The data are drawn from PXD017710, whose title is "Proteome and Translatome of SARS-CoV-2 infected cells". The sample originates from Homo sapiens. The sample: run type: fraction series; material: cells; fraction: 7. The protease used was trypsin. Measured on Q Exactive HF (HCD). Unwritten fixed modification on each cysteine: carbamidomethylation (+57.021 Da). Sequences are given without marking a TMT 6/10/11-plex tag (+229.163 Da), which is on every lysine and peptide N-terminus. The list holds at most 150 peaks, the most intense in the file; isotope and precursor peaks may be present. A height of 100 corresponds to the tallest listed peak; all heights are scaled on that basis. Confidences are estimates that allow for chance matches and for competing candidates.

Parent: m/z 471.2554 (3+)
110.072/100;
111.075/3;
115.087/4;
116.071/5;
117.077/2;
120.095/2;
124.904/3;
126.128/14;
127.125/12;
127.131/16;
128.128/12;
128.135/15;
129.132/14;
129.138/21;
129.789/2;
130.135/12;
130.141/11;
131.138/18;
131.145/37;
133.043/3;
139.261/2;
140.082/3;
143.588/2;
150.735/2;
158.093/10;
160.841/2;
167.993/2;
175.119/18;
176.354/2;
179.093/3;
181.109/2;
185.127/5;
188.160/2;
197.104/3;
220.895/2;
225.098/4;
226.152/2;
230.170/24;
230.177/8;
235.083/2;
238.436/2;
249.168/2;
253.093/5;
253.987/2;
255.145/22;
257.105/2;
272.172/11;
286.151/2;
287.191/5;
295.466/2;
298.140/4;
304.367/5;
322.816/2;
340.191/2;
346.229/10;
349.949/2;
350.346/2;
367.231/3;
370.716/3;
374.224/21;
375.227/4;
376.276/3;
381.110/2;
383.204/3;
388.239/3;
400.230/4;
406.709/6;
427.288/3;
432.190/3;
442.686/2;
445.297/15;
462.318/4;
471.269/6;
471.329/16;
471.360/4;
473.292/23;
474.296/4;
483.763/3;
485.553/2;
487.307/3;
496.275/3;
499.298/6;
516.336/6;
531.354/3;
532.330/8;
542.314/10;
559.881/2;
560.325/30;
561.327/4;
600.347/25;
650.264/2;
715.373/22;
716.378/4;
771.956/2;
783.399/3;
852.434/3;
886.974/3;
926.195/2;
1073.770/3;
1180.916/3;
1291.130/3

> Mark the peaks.
110.072 (immonium H), 111.075 (immonium H 13C), 126.128 (reporter ion), 127.125 (reporter ion), 127.131 (reporter ion), 128.128 (reporter ion), 128.135 (reporter ion), 129.132 (reporter ion), 129.138 (reporter ion), 130.135 (reporter ion), 130.141 (reporter ion), 131.138 (reporter ion), 131.145 (reporter ion), 158.093 (y1-NH3), 175.119 (y1), 197.104 (internal SH-CO), 225.098 (internal SH), 230.170 (tag ion), 253.093 (internal HD), 255.145 (y2-NH3), 272.172 (y2), 287.191 (b1), 340.191 (b5-H2O++), 346.229 (a2), 374.224 (b2), 375.227 (b2 13C), 383.204 (y3-NH3), 400.230 (y3), 406.709 (b6++), 445.297 (a3), 473.292 (b3), 474.296 (b3 13C), 499.298 (y4), 532.330 (a4), 542.314 (b4-H2O), 560.325 (b4), 561.327 (b4 13C), 600.347 (y5), 715.373 (y6), 716.378 (y6 13C), 852.434 (y7)

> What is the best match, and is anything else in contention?
GSVSHDTVQPR
Conf.: confident, 99%